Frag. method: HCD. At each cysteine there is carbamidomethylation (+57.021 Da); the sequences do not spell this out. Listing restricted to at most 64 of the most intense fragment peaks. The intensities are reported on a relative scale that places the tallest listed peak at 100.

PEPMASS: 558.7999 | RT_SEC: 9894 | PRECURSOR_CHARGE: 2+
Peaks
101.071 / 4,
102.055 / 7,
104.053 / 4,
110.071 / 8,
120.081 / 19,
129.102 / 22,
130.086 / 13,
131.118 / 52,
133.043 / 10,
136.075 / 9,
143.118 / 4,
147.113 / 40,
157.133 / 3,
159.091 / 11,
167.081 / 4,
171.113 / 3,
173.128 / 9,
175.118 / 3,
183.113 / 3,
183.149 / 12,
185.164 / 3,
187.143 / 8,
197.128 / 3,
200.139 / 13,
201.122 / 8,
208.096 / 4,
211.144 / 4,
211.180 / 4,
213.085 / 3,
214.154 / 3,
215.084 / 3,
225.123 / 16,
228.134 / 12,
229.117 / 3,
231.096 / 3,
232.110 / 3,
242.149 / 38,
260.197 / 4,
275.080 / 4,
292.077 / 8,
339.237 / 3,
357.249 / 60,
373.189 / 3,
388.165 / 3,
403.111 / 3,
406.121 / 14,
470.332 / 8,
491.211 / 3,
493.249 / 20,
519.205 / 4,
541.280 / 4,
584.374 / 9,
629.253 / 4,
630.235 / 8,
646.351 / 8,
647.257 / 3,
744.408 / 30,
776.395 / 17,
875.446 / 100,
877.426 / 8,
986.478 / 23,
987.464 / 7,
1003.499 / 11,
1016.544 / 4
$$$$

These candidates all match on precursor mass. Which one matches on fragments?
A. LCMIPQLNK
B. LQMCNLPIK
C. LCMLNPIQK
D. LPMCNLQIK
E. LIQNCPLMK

Chosen: B (LQMCNLPIK). Matched b and y ions stand at 2 for A, 11 for B, 2 for C, 4 for D and 2 for E.

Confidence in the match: very high, 99%
Explained peaks: 101.071 is imm Q, 104.053 is imm M, 129.102 is y1-H2O, 130.086 is y1-NH3, 133.043 is imm C(cam), 147.113 is y1, 183.149 is int LP-CO, 200.139 is int NL-CO, 211.144 is int LP, 214.154 is a2, 225.123 is b2-NH3, 228.134 is int NL, 242.149 is b2, 260.197 is y2, 275.080 is int CN, 292.077 is int MC, 339.237 is y3-H2O, 357.249 is y3, 373.189 is b3, 388.165 is int CNL, 406.121 is int MCN, 470.332 is y4, 519.205 is int MCNL, 584.374 is y5, 629.253 is b5-H2O, 630.235 is b5-NH3, 647.257 is b5, 744.408 is y6, 875.446 is y7, 986.478 is y8-NH3, 1003.499 is y8